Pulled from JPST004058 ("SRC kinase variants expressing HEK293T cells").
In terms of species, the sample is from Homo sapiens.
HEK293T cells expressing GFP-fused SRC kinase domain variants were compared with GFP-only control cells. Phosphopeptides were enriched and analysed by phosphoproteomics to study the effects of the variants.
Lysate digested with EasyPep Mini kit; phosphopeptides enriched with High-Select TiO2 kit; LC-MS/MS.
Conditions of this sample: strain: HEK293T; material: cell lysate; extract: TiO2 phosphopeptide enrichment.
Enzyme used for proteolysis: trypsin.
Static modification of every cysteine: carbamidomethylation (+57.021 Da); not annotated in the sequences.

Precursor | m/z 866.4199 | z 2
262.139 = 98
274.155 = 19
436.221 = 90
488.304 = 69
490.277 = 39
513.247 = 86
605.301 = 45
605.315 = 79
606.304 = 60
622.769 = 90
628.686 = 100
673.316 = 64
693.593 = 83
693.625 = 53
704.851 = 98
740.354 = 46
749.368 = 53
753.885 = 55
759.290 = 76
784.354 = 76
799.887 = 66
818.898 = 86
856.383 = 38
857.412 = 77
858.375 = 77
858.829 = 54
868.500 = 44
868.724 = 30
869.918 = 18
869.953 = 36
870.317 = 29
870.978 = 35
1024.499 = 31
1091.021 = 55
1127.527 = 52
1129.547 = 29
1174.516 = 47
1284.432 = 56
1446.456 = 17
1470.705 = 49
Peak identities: y2 (262.139), y4 (488.304), y9 (1127.527), y12(2+) (749.368), b4 (490.277), b5 (605.301), b10(2+) (622.769), b12 (1470.705), y12-18(2+) (740.354), b13-18(2+) (784.354), p-18(2+) (857.412)
Rank 1: AYVRDPY[+79.9663]ALDLIDK
Posterior probability: 90%
PTMs: phosphorylation on Y7; Theoretical neutral mass: 1730.8281 Da; Precursor error: -1.6 ppm; Bonds covered: 5 of 13; From protein: Cyclin-dependent kinase 9 (CDK9, P50750); Position in protein: 281-294; Taxon: Homo sapiens